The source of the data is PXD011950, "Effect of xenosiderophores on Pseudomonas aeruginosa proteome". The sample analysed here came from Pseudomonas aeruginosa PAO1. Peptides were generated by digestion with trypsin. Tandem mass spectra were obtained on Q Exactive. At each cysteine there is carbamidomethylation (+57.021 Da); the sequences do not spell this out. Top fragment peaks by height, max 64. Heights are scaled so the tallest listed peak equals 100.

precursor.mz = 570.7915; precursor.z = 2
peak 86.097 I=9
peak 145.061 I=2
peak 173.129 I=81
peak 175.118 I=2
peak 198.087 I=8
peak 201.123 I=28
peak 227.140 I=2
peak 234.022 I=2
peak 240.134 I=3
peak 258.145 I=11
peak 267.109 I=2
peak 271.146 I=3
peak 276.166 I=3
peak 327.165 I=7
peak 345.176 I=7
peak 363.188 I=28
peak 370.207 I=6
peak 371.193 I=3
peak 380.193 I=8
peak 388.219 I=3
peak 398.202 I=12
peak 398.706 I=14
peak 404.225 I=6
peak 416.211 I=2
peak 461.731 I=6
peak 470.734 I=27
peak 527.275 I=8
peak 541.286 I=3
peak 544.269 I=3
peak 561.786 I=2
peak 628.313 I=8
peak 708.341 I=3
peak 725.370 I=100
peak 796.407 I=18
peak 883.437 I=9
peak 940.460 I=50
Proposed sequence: SLGSAPSHQTR, 99%
Modifications: none | Molecular formula: C46H77N17O17 | Calculated mass: 1139.5683 Da | Precursor mass error: +0.1 ppm | Cleavages seen: 10 of 10 | Taxon: Pseudomonas aeruginosa | Precursor neutral mass: 1139.568 Da | Order not fixed by the main ion series: none
Annotated peaks:
| m/z | ion |
|---|---|
| 725.370 | y6 |
| 173.129 | a2 |
| 940.460 | y9 |
| 363.188 | y6^2+ |
| 201.123 | b2 |
| 470.734 | y9^2+ |
| 796.407 | y7 |
| 398.706 | y7^2+ |
| 398.202 | b5-H2O |
| 258.145 | b3 |
| 883.437 | y8 |
| 86.097 | immonium L/I |
| 628.313 | y5 |
| 527.275 | y10^2+ |
| 327.165 | b4-H2O |
| 345.176 | b4 |
| 404.225 | y3 |
| 461.731 | y9-H2O^2+ |
| 708.341 | y6-NH3 |
| 541.286 | y4 |
| 388.219 | a5 |
| 276.166 | y2 |
| 240.134 | b3-H2O |
| 175.118 | y1 |
| 416.211 | b5 |
| 561.786 | prec-H2O^2+ |
| 145.061 | internal GS |